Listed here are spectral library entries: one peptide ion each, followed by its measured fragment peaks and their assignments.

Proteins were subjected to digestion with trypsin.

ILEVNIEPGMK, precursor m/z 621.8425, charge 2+
110.07 : 161
120.08 : 266
127.08 : 90
129.10 : 925 "y1-H2O"
133.06 : 123
136.08 : 388
143.09 : 85
147.11 : 239 "y1"
159.09 : 131
175.10 : 155
179.11 : 42
183.12 : 124
187.13 : 56
199.18 : 655 "a2"
201.12 : 156
201.13 : 101
203.10 : 101
215.14 : 88
227.17 : 450
229.11 : 144
240.13 : 53
243.13 : 174
294.18 : 319
320.16 : 87
328.16 : 265
348.16 : 96
356.21 : 201
376.16 : 162
391.20 : 102
430.21 : 416
432.23 : 999 "y4"
447.23 : 371
457.22 : 374
465.25 : 216
475.23 : 728
485.22 : 212
493.24 : 199
503.23 : 542
521.24 : 548
543.26 : 194 "y5-H2O"
549.23 : 548
561.27 : 181 "y5"
576.32 : 94
674.35 : 129 "y6"
788.40 : 395 "y7"
887.46 : 459 "y8"
1016.51 : 499 "y9"
Conf.: secure, 99%

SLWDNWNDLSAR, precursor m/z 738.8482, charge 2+
102.05 : 57
110.07 : 92
120.08 : 142
129.10 : 264
136.08 : 110
147.11 : 109
157.10 : 62
159.09 : 450 "imm W"
171.10 : 51
173.13 : 483 "a2"
175.12 : 91 "y1"
183.13 : 52
185.14 : 90
187.11 : 68
199.13 : 112
201.12 : 223 "b2"
213.11 : 77
227.13 : 73
240.11 : 49
244.12 : 72
259.13 : 89
260.20 : 51
298.15 : 74
331.13 : 78
333.19 : 68 "y3"
341.14 : 96
428.19 : 71
444.27 : 150
446.27 : 90 "y4"
537.29 : 138
547.27 : 86
555.30 : 162
561.30 : 62 "y5"
565.28 : 315
573.31 : 86
575.26 : 209
583.29 : 577
593.27 : 325
601.30 : 474
611.29 : 769
618.30 : 143
621.27 : 171
625.31 : 75
629.30 : 999
639.28 : 390
647.30 : 286
657.29 : 727
667.35 : 83
675.31 : 565
688.35 : 65
703.30 : 259
714.36 : 70
720.34 : 116
775.37 : 112
806.40 : 52
846.41 : 186
861.42 : 171 "y7"
945.48 : 127
975.47 : 219 "y8"
1047.54 : 59
1073.49 : 81
1090.49 : 322 "y9"
1276.56 : 148 "y10"
1459.70 : 61
Conf.: secure, 99%

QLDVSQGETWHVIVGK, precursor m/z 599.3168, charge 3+
105.07 : 87
110.07 : 312 "imm H"
120.08 : 131
129.10 : 712
130.08 : 170
136.08 : 999
143.10 : 77
147.11 : 287 "y1"
157.06 : 209
159.09 : 215 "imm W"
169.10 : 123
175.08 : 252
187.10 : 390
197.13 : 263
201.12 : 72
201.14 : 167
204.13 : 406 "y2"
205.24 : 97
214.15 : 248 "a2"
216.10 : 126
225.12 : 133 "b2-NH3"
229.12 : 80
242.16 : 81
251.10 : 122
260.20 : 115
270.16 : 67
279.10 : 149
281.15 : 100
303.20 : 204 "y3"
340.15 : 155 "b3-NH3"
411.23 : 86
416.29 : 141 "y4"
446.29 : 109
515.36 : 129 "y5"
525.27 : 99 "b5-H2O"
529.27 : 544
547.34 : 329
559.28 : 94
581.30 : 203
652.41 : 211
652.41 : 69 "y6"
710.33 : 140
717.45 : 586
823.41 : 85
832.48 : 672
922.47 : 97
925.41 : 86
939.52 : 145
939.54 : 63 "y8"
958.46 : 100 "b9"
995.54 : 390
1038.49 : 83
1068.56 : 70
1107.52 : 122
1125.60 : 307
1125.61 : 166 "y10"
1137.56 : 92
1235.61 : 200
1263.57 : 230 "b11-H2O"
1287.65 : 107
1340.70 : 235 "y12"
1362.65 : 159 "b12-H2O"
1475.73 : 63 "b13-H2O"
1777.93 : 263
Conf.: secure, 99%